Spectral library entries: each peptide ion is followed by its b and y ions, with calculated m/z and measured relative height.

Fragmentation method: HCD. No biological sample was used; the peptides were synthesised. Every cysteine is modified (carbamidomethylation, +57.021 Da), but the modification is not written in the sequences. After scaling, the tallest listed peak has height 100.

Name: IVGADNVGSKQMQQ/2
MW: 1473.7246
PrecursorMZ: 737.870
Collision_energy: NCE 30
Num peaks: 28
147.08 33 y1
213.16 69 b2
270.18 45 b3
275.14 22 y2
341.22 11 b4
406.18 7 y3
456.25 13 b5
534.23 6 y4
570.29 13 b6
600.81 5 b12^2
603.28 3 y11^2
662.33 16 y5
664.84 7 b13^2
669.36 22 b7
681.33 8 y13^2
726.38 3 b8
749.36 15 y6
806.38 100 y7
905.45 16 y8
941.51 6 b10
1019.49 19 y9
1069.56 10 b11
1134.52 20 y10
1200.60 11 b12
1205.56 6 y11
1262.58 62 y12
1328.66 6 b13
1361.65 4 y13

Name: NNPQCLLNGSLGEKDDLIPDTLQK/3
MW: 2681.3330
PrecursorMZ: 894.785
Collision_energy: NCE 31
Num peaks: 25
147.11 8 y1
229.09 23 b2
275.17 17 y2
326.15 6 b3
351.20 2 y6^2
388.26 9 y3
454.20 3 b4
489.30 22 y4
604.33 4 y5
643.35 3 y11^2
701.38 100 y6
736.39 4 y13^2
792.93 2 y14^2
814.47 12 y7
840.40 2 b7
864.95 7 y16^2
921.98 3 y17^2
927.55 5 y8
1115.08 7 y20^2
1157.60 8 y10
1211.58 2 b11
1227.63 3 y22^2
1285.70 3 y11
1471.76 4 y13
1728.90 2 y16

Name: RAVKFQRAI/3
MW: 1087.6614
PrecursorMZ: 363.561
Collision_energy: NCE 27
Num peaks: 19
132.10 6 y1
203.14 3 y2
228.15 24 b2
244.15 1 y4^2
301.69 23 b5^2
317.69 15 y5^2
327.21 71 b3
359.24 24 y3
381.73 8 y6^2
431.27 2 y7^2
443.77 8 b7^2
455.31 67 b4
466.79 4 y8^2
479.29 5 b8^2
487.30 100 y4
634.37 100 y5
762.46 9 y6
861.53 2 y7
932.57 2 y8

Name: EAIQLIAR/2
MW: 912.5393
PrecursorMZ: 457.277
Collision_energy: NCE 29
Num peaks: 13
175.12 22 y1
201.09 32 b2
246.16 38 y2
300.70 3 y5^2
314.17 5 b3
357.24 8 y6^2
359.24 46 y3
442.23 2 b4
472.32 93 y4
555.31 1 b5
600.38 100 y5
713.47 27 y6
784.50 5 y7

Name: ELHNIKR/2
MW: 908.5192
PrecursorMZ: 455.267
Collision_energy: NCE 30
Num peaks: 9
175.12 47 y1
303.21 10 y2
334.20 100 y5^2
380.19 16 b3
390.75 20 y6^2
416.30 15 y3
494.24 3 b4
530.34 60 y4
667.40 30 y5

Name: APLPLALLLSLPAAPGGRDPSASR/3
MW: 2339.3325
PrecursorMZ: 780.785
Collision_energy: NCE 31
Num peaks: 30
169.10 52 b2
175.12 3 y1
262.15 1 y2
282.18 56 b3
379.23 7 b4
423.21 1 y8^2
492.32 11 b5
500.25 6 y10^2
517.27 73 y5
535.77 1 y11^2
563.36 13 b6
571.29 1 y12^2
619.82 56 y13^2
632.30 1 y6
719.87 77 y15^2
776.42 82 y16^2
789.52 8 b8
832.96 68 y17^2
889.50 46 y18^2
902.61 4 b9
912.54 2 b19^2
925.02 40 y19^2
981.56 15 y20^2
989.64 1 b10
999.50 1 y10
1030.09 100 y21^2
1086.63 17 y22^2
1102.72 1 b11
1135.16 1 y23^2
1238.62 2 y13

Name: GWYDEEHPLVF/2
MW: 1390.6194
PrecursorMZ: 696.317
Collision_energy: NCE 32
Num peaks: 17
166.09 28 y1
244.11 100 b2
265.15 12 y2
378.24 1 y3
407.17 3 b3
475.29 21 y4
522.20 1 b4
612.35 7 y5
741.39 4 y6
780.28 1 b6
870.44 7 y7
917.34 8 b7
985.46 22 y8
1014.40 3 b8
1127.48 11 b9
1148.53 36 y9
1226.55 5 b10

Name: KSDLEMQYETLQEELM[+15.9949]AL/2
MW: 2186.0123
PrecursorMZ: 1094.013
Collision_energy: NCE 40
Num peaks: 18
132.10 25 y1
203.14 19 y2
216.13 15 b2
331.16 49 b3
350.17 85 y3
444.25 38 b4
463.26 9 y4
562.75 7 b9^2
573.29 90 b5
613.27 24 b10^2
704.33 71 b6
721.34 31 y6
798.37 20 b13^2
832.39 100 b7
995.45 42 b8
1124.49 48 b9
1225.54 49 b10
1338.62 21 b11

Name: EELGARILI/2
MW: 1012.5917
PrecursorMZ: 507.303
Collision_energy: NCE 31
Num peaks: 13
132.10 16 y1
245.19 10 y2
259.09 25 b2
372.18 1 b3
378.26 3 y7^2
514.37 8 y4
585.41 13 y5
642.43 100 y6
656.34 4 b6
755.51 62 y7
769.42 6 b7
882.50 5 b8
884.56 3 y8

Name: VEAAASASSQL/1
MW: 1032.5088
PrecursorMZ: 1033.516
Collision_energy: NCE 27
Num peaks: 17
229.12 12 b2
260.16 25 y2
300.16 28 b3
347.19 24 y3
371.19 41 b4
434.22 16 y4
442.23 34 b5
505.26 26 y5
529.26 64 b6
592.29 62 y6
600.30 97 b7
663.33 100 y7
687.33 42 b8
734.37 46 y8
774.36 20 b9
805.41 28 y9
902.42 36 b10